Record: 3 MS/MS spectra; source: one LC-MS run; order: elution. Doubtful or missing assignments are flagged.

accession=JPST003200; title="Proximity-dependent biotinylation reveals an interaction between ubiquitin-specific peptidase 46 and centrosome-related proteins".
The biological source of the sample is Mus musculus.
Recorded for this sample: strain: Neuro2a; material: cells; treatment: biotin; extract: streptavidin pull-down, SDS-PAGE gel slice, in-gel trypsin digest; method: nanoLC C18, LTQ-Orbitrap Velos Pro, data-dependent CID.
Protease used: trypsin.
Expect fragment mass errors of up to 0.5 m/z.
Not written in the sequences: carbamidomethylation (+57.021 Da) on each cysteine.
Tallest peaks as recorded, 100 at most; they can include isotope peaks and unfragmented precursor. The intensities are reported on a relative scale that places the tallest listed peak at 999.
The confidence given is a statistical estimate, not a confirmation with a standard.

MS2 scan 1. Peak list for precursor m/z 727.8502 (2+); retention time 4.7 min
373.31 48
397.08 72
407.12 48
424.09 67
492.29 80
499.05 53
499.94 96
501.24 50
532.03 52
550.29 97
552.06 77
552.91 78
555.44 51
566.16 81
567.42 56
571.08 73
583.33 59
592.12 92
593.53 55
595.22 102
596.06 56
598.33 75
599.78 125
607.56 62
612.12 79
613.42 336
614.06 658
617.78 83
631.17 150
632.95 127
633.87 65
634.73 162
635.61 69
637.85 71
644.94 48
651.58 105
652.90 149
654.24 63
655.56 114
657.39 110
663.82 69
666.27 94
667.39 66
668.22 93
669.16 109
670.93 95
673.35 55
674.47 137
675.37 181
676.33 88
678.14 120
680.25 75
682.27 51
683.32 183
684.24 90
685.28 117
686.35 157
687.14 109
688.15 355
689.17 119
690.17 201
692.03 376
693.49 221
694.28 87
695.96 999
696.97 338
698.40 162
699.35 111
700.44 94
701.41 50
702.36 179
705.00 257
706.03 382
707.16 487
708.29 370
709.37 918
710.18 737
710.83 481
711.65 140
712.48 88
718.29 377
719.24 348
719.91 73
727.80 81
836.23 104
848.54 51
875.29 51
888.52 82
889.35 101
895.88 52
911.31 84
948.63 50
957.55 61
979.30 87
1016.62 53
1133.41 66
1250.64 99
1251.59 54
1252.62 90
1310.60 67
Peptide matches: unidentified
Observed mass: 1453.686 Da

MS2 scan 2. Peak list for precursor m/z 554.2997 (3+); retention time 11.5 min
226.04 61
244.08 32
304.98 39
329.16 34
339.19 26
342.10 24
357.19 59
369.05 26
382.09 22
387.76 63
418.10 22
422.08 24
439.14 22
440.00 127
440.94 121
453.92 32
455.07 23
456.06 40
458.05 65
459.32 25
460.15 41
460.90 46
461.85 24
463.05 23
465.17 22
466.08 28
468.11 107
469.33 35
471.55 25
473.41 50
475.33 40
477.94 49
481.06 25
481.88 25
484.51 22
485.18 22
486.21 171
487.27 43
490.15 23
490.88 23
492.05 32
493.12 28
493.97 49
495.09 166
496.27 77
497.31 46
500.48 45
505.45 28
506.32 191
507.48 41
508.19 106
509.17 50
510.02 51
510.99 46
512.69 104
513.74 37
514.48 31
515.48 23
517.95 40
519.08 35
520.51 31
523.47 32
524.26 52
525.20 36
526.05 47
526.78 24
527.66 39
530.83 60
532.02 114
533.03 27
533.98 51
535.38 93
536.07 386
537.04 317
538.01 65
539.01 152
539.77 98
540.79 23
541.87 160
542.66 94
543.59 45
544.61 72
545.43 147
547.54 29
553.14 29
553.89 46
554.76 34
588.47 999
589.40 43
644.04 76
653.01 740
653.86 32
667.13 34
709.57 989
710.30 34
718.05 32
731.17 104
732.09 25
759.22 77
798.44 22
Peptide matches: no confident match
Observed mass: 1659.877 Da

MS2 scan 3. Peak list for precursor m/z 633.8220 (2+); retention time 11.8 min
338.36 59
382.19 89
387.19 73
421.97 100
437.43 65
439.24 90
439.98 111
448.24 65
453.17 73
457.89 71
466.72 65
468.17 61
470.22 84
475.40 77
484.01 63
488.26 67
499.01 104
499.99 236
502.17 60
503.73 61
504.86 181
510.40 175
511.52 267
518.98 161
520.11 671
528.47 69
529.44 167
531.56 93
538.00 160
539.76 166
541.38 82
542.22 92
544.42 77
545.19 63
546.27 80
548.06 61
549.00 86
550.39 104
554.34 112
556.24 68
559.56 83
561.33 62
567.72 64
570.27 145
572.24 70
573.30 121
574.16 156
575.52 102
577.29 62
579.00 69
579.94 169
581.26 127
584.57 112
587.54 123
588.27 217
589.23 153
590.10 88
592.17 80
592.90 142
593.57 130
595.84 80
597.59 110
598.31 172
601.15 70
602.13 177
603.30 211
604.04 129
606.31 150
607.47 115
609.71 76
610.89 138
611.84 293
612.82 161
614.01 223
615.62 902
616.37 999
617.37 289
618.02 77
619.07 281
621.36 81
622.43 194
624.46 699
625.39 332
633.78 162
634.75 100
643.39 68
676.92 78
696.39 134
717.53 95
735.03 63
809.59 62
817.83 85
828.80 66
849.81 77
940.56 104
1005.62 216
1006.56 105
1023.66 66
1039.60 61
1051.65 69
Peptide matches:
1. [-17.0265]-QGFAYSTATIPK 90%
Formula: C59H87N13O18
Cleavages seen: 4 of 11
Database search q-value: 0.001
Taxon: Mus musculus
Observed mass: 1265.629 Da
Peak annotations: 387.19 b4, 529.44 y5, 624.46 precursor-H2O^2, 717.53 y7, 1023.66 b10